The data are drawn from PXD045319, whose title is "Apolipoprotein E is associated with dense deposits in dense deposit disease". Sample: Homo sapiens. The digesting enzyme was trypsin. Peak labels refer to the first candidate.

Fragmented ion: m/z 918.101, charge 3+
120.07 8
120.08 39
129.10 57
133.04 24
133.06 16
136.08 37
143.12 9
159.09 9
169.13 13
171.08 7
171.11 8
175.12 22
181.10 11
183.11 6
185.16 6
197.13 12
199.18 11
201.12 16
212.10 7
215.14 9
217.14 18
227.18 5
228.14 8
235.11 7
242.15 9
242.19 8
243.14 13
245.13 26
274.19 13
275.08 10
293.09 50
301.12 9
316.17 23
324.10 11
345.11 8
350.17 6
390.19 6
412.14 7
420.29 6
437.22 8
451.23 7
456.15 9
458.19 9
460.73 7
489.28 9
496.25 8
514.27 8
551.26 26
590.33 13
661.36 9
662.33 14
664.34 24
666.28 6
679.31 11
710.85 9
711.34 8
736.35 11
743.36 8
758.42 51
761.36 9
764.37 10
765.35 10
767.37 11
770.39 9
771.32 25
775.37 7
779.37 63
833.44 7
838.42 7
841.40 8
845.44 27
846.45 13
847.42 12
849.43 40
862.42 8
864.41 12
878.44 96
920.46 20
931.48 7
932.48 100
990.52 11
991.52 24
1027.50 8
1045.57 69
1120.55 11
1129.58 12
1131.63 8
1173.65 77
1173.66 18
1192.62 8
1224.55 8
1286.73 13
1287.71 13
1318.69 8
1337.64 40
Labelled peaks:
| m/z | ion |
|---|---|
| 120.08 | imm F |
| 133.04 | imm C(cam) |
| 133.06 | y1 |
| 136.08 | imm Y |
| 275.08 | y2-H2O |
| 293.09 | y2 |
| 456.15 | y3 |
| 460.73 | b9 2+ |
| 679.31 | b6 |
| 736.35 | b7 |
| 767.37 | b15 2+ |
| 771.32 | y6 |
| 849.43 | b8 |
| 920.46 | b9 |
| 1224.55 | b12 |
| 1337.64 | b13 |
Sequence: AHNQDLGLAGSC[Carbamidomethyl]LPVFSTLPFAYC[Carbamidomethyl]N (confidence 90%)
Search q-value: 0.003; Protein: Collagen alpha-4(IV) chain (COL4A4, P53420); Location: 1502-1526; Taxon: Homo sapiens; Measured neutral mass: 2751.281 Da; Termini: one end was not made by the enzyme